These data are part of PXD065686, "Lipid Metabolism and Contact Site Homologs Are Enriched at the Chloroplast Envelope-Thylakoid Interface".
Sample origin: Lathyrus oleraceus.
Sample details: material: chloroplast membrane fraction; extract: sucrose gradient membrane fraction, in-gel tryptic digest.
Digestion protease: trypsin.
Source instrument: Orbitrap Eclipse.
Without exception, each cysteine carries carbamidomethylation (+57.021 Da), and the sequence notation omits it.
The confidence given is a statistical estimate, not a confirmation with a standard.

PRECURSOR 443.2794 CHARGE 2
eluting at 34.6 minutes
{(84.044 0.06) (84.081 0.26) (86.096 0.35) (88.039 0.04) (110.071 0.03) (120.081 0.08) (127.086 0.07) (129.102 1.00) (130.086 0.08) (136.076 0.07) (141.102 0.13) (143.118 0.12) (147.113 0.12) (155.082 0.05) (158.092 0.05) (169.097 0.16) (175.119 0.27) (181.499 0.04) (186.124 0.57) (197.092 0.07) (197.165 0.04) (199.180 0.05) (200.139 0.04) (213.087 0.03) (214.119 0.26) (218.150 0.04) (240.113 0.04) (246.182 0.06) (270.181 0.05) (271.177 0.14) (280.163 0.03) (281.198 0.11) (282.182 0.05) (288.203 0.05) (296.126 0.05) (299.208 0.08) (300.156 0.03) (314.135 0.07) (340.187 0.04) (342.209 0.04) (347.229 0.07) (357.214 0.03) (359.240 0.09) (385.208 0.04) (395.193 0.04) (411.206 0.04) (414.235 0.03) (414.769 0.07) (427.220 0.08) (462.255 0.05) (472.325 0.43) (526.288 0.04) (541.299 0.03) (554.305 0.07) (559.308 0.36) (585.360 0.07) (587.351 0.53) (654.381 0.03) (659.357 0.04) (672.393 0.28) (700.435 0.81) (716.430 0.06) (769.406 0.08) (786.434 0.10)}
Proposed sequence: GKLDLALR (very strong)
Modified residues: none
Calculated monoisotopic mass: 884.5444 Da
Mass error: -0.1 ppm
Explained intensity: 50%
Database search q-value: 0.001
Protein's organism: Pisum sativum
Precursor neutral mass: 884.544 Da
Residues whose order the peaks leave open: none
Matched peaks:
175.119: y1
288.203: y2
359.240: y3
472.325: y4
587.351: y5
700.435: y6
414.769: y7 2+
186.124: b2
299.208: b3
414.235: b4
158.092: y1-NH3
271.177: y2-NH3
169.097: b2-NH3
281.198: b3-H2O
282.182: b3-NH3
300.156: int(DLA)
357.214: int(KLD)
84.081: immonium K-NH3
86.096: immonium L/I
88.039: immonium D